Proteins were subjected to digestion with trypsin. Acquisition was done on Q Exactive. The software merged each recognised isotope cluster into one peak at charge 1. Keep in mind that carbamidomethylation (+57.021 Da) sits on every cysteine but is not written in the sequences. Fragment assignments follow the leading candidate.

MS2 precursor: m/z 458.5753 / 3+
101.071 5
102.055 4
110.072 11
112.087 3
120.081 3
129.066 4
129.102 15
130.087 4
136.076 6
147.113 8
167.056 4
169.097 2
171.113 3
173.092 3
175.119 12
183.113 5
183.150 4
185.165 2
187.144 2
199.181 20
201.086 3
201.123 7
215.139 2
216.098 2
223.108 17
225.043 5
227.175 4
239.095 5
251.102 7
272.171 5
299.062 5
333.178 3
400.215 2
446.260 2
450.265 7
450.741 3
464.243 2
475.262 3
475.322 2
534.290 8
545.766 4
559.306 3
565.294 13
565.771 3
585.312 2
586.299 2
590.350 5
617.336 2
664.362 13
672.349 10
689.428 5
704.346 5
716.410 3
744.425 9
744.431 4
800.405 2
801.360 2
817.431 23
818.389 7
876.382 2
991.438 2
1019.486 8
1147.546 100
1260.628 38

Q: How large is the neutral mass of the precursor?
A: That works out to 1372.704 Da: (m/z − 1.00728) × 3.

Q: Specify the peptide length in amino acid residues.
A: Number of residues: 13.

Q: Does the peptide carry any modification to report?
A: The answer is no.

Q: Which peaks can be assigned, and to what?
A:
* 175.119 = y(1)+
* 272.171 = y(2)+
* 817.431 = y(7)+
* 1019.486 = y(9)+
* 545.766 = y(10)++
* 1147.546 = y(11)+
* 1260.628 = y(12)+
* 227.175 = b(2)+
* 585.312 = y(5)-NH3+
* 672.349 = y(6)-NH3+
* 800.405 = y(7)-NH3+
* 400.215 = y(7)-H2O++
* 199.181 = a(2)+
* 129.066 = internal-GA
* 171.113 = internal-LG
* 216.098 = internal-QS
* 101.071 = immonium Q
* 112.087 = immonium R-NH3

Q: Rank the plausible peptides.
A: ILGASDQSSSRPR
P(correct): 99%

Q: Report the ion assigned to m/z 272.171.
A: m/z 272.171 is identified as y(2)+, representing the last 2 residues (PR), charge 1+.

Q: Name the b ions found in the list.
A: b2.